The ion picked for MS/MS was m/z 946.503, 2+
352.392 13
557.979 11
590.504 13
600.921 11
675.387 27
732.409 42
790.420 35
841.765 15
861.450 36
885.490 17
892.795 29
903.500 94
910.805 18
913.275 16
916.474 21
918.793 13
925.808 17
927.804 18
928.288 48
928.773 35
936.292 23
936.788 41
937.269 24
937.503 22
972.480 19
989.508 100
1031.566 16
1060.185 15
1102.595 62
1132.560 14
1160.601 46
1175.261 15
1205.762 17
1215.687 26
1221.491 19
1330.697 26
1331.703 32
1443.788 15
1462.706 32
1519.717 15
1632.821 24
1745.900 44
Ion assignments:
y6: 675.387
y7: 732.409
b7: 790.420
y8: 861.450
b8-H2O: 885.490
b8: 903.500
p-H2O 2+: 937.503
y9-NH3: 972.480
y9: 989.508
b9: 1031.566
y10: 1102.595
b10: 1160.601
y11: 1215.687
y12: 1330.697
y12 iso1: 1331.703
y13: 1443.788
b13: 1462.706
b14: 1519.717
b15: 1632.821
b16: 1745.900
Possible peptides: {"GMLFLDLIQEGNMGLIK": "confident"}
Modifications: none
Calculated monoisotopic mass: 1890.9947 Da
Explained intensity: 62%
Protein's organism: Staphylococcus aureus
Order not fixed by the main ion series: G1-F4, N12-M13

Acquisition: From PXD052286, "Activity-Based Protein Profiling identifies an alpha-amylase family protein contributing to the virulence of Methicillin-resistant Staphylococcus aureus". Species sampled: Staphylococcus aureus. Digestion protease: trypsin. Precursors were fragmented using CID; instrument: LTQ Orbitrap.